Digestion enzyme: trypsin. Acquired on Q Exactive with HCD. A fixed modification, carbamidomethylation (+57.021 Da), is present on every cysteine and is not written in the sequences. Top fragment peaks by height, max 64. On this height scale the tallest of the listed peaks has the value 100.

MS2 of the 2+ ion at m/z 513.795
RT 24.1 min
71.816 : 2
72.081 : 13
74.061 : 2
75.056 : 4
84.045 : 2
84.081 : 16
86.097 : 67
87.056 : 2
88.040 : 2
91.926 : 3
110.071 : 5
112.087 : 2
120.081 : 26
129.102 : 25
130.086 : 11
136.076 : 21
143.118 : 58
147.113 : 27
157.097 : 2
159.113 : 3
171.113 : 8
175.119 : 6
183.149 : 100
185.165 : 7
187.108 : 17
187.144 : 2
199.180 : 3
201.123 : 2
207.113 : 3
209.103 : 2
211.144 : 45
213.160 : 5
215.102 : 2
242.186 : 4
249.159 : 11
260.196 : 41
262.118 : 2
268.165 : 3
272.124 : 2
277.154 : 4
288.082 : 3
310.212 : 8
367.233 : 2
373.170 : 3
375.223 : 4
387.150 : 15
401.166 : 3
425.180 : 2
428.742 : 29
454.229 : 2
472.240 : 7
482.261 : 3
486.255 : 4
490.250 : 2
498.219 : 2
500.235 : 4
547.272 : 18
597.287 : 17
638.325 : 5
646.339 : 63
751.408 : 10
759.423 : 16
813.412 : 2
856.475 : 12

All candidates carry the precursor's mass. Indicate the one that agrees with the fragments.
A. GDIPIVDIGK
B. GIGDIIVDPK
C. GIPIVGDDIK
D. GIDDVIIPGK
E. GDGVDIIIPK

Option C, GIPIVGDDIK.

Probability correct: 99%
Fragment ions:
72.08  imm(V)
84.08  imm(K-NH3)
86.10  imm(L/I)
88.04  imm(D)
129.10  y1-H2O
130.09  y1-NH3
143.12  a2
147.11  y1
157.10  int. VG
171.11  b2
183.15  int. IP-CO
185.17  int. IV-CO
211.14  int. IP
213.16  int. IV
242.19  y2-H2O
260.20  y2
268.17  b3
272.12  int. VGD
288.08  int. GDD
310.21  int. PIV
367.23  int. PIVG
375.22  y3
387.15  int. VGDD
401.17  int. GDDI
428.74  y8++
472.24  y4-H2O
482.26  int. PIVGD
490.25  y4
547.27  y5
597.29  int. PIVGDD
646.34  y6
759.42  y7
856.48  y8